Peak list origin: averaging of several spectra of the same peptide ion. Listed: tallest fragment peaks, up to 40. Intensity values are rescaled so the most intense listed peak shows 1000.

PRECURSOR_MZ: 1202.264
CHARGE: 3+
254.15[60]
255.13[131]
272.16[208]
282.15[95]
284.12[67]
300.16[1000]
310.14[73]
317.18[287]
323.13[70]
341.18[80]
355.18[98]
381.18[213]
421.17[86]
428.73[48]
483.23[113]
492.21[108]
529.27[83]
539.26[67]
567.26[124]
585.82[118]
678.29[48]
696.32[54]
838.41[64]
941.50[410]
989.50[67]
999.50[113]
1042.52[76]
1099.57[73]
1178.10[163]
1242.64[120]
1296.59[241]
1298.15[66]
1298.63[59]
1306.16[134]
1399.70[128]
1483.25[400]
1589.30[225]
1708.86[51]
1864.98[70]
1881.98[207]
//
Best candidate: DALQPDPAWQQGTLSN(deam)GLQWQVLTTPQRPSDR
How sure: 0.90
Mods: deamidation on N16 | Molecular formula: C157H242N46O52 | Bonds covered: 9 of 31 | Species: Escherichia coli
Peaks accounted for:
y9++ 529.27
y10++ 585.82
y16 1881.98
y16++ 941.50
y18++ 1042.52
y21++ 1178.10
y23++ 1306.16
y26++ 1483.25
y28++ 1589.30
b3 300.16
y7-NH3 838.41
y16-NH3 1864.98
b3-H2O 282.15
a3 272.16
internal DPA 284.12
internal PDP 310.14
internal PAW 355.18
internal PDPA 381.18
internal PAWQ 483.23
internal PDPAW 567.26

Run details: The sample was taken from Escherichia coli. These are HCD spectra.